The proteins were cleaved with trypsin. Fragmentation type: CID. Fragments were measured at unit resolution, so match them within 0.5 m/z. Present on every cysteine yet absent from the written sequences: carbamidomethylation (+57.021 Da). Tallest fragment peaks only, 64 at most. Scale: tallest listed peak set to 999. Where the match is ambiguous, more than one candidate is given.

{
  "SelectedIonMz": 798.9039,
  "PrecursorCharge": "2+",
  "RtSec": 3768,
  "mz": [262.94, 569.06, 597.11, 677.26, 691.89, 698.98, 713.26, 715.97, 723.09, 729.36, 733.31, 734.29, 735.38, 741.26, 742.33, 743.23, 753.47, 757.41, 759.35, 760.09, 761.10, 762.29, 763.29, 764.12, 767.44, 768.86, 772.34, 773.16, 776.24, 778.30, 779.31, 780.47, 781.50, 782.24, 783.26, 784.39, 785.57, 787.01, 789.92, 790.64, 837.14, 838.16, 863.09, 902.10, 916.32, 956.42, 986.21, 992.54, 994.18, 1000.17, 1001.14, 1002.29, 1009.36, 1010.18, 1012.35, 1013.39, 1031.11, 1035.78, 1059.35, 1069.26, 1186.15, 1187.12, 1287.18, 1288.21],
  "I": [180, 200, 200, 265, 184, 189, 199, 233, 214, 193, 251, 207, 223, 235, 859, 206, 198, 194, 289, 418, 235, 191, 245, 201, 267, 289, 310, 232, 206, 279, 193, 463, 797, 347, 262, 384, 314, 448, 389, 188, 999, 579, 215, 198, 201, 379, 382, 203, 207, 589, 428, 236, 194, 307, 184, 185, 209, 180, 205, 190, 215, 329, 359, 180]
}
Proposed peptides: {"LPVTWYPEDYVSK": "98%"}
Formula: C77H109N15O22
Calculated mass: 1595.7872 Da
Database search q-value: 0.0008
Order not shown by the fragments: P2-V3, P7-E8, D9-K13
Annotation: 569.06 is a5, 597.11 is b5, 723.09 is y6-NH3, 742.33 is y12(2+), 760.09 is b6, 761.10 is b6 iso1, 789.92 is precursor-H2O(2+), 837.14 is y7, 838.16 is y7 iso1, 986.21 is b8, 1000.17 is y8, 1001.14 is y8 iso1, 1186.15 is y9, 1287.18 is y10, 1288.21 is y10 iso1